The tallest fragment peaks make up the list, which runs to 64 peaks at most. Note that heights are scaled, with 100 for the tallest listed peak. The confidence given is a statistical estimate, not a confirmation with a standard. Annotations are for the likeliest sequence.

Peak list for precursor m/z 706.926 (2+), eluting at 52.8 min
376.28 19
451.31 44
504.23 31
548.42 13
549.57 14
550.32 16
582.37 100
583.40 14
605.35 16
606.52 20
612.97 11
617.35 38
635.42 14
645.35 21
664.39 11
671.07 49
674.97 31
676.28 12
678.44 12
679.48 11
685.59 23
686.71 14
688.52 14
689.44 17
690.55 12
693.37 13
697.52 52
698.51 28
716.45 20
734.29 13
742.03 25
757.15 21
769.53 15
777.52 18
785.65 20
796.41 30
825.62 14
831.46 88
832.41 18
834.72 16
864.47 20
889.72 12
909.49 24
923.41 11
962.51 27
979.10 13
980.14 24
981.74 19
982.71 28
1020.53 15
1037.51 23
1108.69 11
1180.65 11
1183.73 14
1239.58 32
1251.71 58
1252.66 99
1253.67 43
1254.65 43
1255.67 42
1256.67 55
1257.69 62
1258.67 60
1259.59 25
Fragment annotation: y_1 +K[TMTpro] = 451.31; y_2 +M = 582.37; y_4 +VD = 796.41; y_5 +L = 909.49; y_6 +Q = 1037.51; b_1 +[TMTpro]-A = 376.28; b_2 +Q = 504.23; b_3 +L = 617.35; b_4 +V = 716.45; b_5 +D = 831.46; b_6 +M = 962.51; y_6-NH3 = 1020.53; y_2 M+1 = 583.40; b_5 M+1 = 832.41
Best hit: [TMTpro]-AQLVDMK[TMTpro] (prob. 99%)
PTMs: a TMTpro tag on the N-terminus and a TMTpro tag on K7 | Elemental formula: C50[13C]14H111N11[15N]4O17S | Share of listed intensity explained: 28% | Cleavages seen: 6 of 6 | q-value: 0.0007 | Organism: Homo sapiens | Order not fixed by the main ion series: none

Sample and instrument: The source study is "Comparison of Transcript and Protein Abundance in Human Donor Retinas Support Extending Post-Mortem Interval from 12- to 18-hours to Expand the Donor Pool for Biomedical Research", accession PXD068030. The analysed material came from Homo sapiens. Sample conditions: material: retina (macular punch inferior to fovea); mixed in multiplex: post-mortem interval 12 h and 18 h, 7 donors; fraction: high pH fraction 25% acetonitrile. Proteolytic enzyme: trypsin. Instrument used: Orbitrap Eclipse. Fragmentation used: CID. Fragments were measured at unit resolution, so match them within 0.5 m/z.